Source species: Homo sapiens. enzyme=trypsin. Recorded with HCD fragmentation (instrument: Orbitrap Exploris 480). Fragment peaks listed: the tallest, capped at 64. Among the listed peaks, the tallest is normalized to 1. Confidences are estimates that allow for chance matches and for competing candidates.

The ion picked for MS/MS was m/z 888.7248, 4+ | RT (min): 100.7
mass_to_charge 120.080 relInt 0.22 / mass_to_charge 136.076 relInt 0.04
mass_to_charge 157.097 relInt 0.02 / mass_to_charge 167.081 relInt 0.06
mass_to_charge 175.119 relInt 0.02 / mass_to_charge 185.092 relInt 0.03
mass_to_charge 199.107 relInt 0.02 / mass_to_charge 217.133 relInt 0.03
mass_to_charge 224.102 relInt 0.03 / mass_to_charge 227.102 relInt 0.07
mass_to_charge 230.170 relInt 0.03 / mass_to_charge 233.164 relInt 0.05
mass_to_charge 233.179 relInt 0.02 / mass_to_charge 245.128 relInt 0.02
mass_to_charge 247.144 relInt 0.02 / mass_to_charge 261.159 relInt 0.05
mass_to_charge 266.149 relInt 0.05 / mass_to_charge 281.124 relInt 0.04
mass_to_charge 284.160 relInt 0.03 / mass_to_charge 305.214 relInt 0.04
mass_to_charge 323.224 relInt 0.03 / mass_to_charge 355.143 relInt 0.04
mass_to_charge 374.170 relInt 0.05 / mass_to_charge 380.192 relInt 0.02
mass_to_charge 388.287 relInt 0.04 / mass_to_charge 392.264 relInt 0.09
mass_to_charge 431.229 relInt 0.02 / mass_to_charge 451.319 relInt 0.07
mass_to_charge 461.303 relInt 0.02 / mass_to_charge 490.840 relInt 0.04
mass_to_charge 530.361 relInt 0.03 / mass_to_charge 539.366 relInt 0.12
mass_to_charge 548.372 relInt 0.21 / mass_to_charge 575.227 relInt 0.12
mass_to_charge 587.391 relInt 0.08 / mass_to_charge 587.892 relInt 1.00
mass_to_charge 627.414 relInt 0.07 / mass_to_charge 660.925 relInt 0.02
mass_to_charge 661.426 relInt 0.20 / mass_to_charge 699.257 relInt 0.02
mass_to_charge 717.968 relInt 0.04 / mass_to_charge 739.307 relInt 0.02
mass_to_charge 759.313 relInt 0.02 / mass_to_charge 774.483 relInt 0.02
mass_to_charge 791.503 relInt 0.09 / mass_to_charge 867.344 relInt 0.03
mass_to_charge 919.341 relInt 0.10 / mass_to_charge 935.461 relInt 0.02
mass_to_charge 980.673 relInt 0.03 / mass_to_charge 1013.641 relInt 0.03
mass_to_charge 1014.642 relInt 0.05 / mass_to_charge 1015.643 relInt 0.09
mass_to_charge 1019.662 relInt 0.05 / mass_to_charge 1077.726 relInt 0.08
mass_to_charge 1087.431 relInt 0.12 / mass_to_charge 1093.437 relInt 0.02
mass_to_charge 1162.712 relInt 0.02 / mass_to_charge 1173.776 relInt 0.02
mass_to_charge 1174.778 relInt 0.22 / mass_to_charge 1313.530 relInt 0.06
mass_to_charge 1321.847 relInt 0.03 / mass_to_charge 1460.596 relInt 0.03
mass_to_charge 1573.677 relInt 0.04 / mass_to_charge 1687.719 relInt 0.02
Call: YGPPC(+57.02)PSC(+57.02)PAPEFLGGPSVFLFPPK(+304.21)PK(+304.21) [0.99]
Elemental formula: C156[13C]14H253N33[15N]4O41S2
Precursor error: +1.7 ppm
Share of listed intensity explained: 84%
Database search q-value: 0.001
Taxon: Homo sapiens
Residues whose order the peaks leave open: Y1-C5, P6-S7, P9-A10, P11-E12, P17-V19
Peak identities: y1 (451.319); y2 (548.372); y3 (980.673); y3++ (490.840); y4 (1077.726); y4++ (539.366); y5 (1174.778); y5++ (587.892); y5+++ (392.264); y6 (1321.847); y6++ (661.426); y7++ (717.968); y8++ (791.503); b5 (575.227); b7 (759.313); b8 (919.341); b10 (1087.431); b12 (1313.530); b13 (1460.596); b14 (1573.677); b16 (1687.719); y2-H2O (530.361); PS-CO internal (157.097); PS-H2O internal (167.081); PS internal (185.092); PE-CO internal (199.107); FP-CO internal (217.133); PE internal (227.102); FL-CO internal (233.164); FP internal (245.128); VF internal (247.144); FL internal (261.159); PAP internal (266.149); PSV internal (284.160); PPC(+57.02) internal (355.143); PEF internal (374.170); PSVF internal (431.229); PPK(+304.21) internal (627.414); PPC(+57.02)PSC(+57.02) internal (699.257); FPPK(+304.21) internal (774.483); immonium F (120.080); immonium Y (136.076); whole tag (305.214)